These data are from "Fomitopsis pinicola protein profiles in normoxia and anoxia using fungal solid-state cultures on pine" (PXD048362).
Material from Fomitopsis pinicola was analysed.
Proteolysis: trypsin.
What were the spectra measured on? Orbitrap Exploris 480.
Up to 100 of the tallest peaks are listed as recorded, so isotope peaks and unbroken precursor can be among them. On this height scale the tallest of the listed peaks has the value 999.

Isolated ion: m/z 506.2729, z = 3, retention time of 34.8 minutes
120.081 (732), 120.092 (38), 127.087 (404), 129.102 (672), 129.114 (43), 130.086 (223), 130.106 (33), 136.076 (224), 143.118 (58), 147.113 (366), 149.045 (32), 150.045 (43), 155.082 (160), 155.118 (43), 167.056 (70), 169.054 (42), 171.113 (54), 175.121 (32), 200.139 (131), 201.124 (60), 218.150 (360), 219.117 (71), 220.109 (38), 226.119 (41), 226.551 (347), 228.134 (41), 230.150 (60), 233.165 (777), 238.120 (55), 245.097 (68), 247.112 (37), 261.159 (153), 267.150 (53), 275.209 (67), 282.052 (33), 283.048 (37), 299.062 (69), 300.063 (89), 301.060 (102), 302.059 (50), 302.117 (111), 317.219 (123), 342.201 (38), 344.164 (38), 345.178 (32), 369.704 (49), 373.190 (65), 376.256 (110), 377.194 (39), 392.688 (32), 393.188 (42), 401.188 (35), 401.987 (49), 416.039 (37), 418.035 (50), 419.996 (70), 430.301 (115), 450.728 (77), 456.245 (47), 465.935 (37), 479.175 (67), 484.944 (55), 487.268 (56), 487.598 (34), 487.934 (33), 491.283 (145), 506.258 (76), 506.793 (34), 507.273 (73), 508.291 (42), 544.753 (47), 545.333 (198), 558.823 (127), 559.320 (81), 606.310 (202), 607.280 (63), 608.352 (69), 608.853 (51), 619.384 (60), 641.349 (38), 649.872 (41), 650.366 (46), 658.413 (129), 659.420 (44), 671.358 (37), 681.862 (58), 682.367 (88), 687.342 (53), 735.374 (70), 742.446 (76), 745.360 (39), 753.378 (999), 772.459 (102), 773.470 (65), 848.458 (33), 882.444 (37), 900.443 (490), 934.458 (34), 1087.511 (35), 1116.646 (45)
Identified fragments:
  147.113 y1 +K
  218.150 y2 +A
  317.219 y3 +V
  430.301 y4 +I
  545.333 y5 +D
  658.413 y6 +L
  772.459 y7 +N
  508.291 y9^2 +DK
  1116.646 y10 +T
  558.823 y10^2
  608.352 y11^2 +V
  681.862 y12^2 +M[Oxidation]
  487.268 y13^3 +P
  155.082 b2 +GP
  302.117 b3 +M[Oxidation]
  401.188 b4 +V
  745.360 b7 +TDK
  1087.511 b10 +NLD
  129.102 y1-18
  130.086 y1-17
  200.139 y2-18
  201.124 y2-17
  649.872 y12-64^2
  238.120 b3-64
  127.087 a2
  373.190 a4
  484.944 parent-64^3
  342.201 internal LDI
  344.164 internal PM[Oxidation]V
  345.178 internal TDK
  456.245 internal NLDI
  130.106 y1-18 iso1
  487.598 y13^3 iso1
  487.934 y13^3 iso2
  559.320 y10^2 iso1
  608.853 y11^2 iso1
  659.420 y6 iso1
  682.367 y12^2 iso1
Top hit: GPM[Oxidation]VTDKNLDIVAK 0.98
Chemical formula: C65H113N17O22S
Theoretical neutral mass: 1515.7967 Da
Precursor mass error: +0.1 ppm
Matched intensity: 39%
Cleavages seen: 12 of 13
Probable second peptide in the scan: LFFDDTKK (2+, m/z 507.27): b2 261.159, y2 275.209, y3 376.256, y4 491.283, y5 606.310, y6 753.378, y7 900.443